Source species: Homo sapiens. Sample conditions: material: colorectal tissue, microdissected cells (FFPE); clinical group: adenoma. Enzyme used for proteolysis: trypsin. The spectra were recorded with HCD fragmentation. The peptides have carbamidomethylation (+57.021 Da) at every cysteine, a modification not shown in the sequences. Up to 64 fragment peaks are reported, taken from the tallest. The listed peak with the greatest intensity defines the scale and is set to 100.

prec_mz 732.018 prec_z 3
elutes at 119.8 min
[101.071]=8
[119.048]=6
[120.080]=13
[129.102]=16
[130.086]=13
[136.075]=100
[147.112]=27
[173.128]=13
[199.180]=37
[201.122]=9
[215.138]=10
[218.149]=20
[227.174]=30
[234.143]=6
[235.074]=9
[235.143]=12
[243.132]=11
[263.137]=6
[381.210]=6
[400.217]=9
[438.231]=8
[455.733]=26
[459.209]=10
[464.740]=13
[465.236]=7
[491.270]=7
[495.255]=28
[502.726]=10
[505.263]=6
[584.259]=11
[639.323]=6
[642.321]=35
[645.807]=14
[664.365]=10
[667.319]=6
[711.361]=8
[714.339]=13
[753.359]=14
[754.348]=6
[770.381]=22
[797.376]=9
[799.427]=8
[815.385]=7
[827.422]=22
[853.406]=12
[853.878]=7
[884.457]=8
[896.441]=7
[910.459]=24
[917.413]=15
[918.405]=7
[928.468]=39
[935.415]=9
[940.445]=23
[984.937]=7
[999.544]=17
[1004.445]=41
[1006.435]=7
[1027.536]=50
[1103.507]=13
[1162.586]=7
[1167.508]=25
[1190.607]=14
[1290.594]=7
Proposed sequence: IEEREGITVYSM(ox)QFGGYAK - confident, 99%
Calculated mass: 2193.0412 Da
Explained intensity: 75%
Bond coverage: 14 of 18
Protein's organism: Homo sapiens
Order taken from the database: I1-E2, E3-G6
Peak identities: 147.112 is y(1)+, 218.149 is y(2)+, 381.210 is y(3)+, 438.231 is y(4)+, 495.255 is y(5)+, 642.321 is y(6)+, 770.381 is y(7)+, 917.413 is y(8)+, 459.209 is y(8)++, 1004.445 is y(9)+, 502.726 is y(9)++, 1167.508 is y(10)+, 584.259 is y(10)++, 243.132 is b(2)+, 714.339 is b(6)+, 827.422 is b(7)+, 928.468 is b(8)+, 464.740 is b(8)++, 1027.536 is b(9)+, 1190.607 is b(10)+, 639.323 is b(11)++, 129.102 is y(1)-H2O+, 130.086 is y(1)-NH3+, 201.122 is y(2)-NH3+, 753.359 is y(7)-NH3+, 940.445 is y(9)-CH4SO+, 1103.507 is y(10)-CH4SO+, 910.459 is b(8)-H2O+, 455.733 is b(8)-H2O++, 505.263 is b(9)-H2O++, 215.138 is a(2)+, 799.427 is a(7)+, 999.544 is a(9)+, 235.074 is int SM(ox), 235.143 is int VY-CO, 263.137 is int VY, 101.071 is Q immonium, 120.080 is F immonium, 136.075 is Y immonium